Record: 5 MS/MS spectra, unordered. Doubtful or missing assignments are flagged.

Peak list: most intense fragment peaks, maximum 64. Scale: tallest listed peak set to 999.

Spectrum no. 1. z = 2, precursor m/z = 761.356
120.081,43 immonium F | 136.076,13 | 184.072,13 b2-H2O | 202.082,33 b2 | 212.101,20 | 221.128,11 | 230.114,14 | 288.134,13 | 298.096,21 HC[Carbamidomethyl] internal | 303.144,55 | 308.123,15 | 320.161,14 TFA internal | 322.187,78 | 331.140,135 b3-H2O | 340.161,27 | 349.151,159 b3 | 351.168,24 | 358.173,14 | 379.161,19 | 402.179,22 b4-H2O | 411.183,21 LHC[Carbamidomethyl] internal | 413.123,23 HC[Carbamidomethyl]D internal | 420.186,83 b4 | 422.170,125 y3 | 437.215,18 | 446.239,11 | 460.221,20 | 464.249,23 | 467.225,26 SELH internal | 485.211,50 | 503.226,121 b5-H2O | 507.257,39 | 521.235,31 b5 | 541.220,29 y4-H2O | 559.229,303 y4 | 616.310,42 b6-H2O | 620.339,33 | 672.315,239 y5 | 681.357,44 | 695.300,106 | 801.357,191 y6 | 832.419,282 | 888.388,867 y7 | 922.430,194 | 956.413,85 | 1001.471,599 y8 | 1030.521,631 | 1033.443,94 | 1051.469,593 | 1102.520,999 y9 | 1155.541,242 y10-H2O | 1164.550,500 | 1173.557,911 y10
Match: [Carbamyl]-GTFATLSELHC[Carbamidomethyl]DK
How sure: likely, 70%
Other candidates: none close

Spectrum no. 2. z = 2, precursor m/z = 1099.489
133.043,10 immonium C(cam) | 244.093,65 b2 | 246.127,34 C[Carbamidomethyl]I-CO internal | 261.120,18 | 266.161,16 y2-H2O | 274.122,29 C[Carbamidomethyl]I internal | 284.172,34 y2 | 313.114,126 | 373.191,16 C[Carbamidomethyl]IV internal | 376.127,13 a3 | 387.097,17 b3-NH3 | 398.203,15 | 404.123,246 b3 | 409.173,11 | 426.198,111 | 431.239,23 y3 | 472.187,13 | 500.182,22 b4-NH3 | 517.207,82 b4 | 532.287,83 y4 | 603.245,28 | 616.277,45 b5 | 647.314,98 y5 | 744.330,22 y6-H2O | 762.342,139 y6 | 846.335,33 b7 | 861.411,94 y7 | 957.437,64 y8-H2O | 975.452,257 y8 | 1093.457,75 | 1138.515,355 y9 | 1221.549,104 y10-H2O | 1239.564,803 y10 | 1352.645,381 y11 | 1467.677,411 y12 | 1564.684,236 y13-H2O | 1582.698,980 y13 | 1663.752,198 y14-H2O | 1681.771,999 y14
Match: DQC[Carbamidomethyl]IVDDITYNVN[Deamidated]DTFHK
How sure: near certain, 99%
Other candidates: none close
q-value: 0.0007; Protein: Fibronectin (FN1, P02751); Order not fixed by the main ion series: D1-Q2, H17-K18

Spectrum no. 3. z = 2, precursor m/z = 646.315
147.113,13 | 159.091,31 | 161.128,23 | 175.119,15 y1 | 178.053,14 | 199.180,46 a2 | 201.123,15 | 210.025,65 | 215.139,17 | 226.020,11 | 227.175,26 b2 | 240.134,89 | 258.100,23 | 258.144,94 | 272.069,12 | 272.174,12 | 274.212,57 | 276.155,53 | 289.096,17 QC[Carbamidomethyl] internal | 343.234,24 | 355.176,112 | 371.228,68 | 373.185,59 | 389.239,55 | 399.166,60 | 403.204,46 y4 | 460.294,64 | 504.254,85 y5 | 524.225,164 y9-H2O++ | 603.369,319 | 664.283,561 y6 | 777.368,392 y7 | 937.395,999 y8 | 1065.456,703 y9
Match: LLQC[Carbamidomethyl]IC[Carbamidomethyl]TGNGR
How sure: near certain, 99%
Other candidates: none close
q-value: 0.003; Protein: Fibronectin (FN1, P02751); Order not fixed by the main ion series: G8-G10

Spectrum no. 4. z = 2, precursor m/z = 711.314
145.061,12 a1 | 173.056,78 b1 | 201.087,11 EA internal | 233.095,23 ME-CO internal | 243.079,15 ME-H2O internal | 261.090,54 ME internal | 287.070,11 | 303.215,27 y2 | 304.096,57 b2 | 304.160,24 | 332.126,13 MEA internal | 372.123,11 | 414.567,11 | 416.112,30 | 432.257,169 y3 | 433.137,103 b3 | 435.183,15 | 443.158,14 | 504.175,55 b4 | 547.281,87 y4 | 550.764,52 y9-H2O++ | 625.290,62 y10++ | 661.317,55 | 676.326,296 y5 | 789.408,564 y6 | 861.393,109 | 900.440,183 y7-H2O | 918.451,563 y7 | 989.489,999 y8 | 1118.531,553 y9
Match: [Carbamyl]-EMEAELEDERK
How sure: very likely, 90%
Other candidates: none close
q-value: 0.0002; Protein: Myosin-9 (MYH9, P35579); Order not fixed by the main ion series: R10-K11

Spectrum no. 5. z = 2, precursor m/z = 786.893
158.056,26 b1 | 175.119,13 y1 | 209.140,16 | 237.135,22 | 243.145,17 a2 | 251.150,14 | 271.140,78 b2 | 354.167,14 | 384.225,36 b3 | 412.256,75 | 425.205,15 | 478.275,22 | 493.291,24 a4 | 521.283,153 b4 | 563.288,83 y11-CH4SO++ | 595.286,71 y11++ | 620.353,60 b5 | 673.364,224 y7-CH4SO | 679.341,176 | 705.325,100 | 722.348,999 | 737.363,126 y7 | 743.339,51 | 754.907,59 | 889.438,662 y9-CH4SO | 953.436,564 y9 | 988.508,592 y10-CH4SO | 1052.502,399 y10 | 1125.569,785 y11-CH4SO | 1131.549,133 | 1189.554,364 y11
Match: [Carbamyl]-NLLHVTDTGVGM[Oxidation]TR
How sure: very likely, 85%
Other candidates: none close
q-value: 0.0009; Protein: Endoplasmin (HSP90B1, P14625); Order not fixed by the main ion series: T6-D7, T8-T13

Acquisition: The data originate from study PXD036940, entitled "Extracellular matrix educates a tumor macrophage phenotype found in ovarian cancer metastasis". Derived from Homo sapiens. Proteins were proteolysed with trypsin. The peptides were measured on Q Exactive.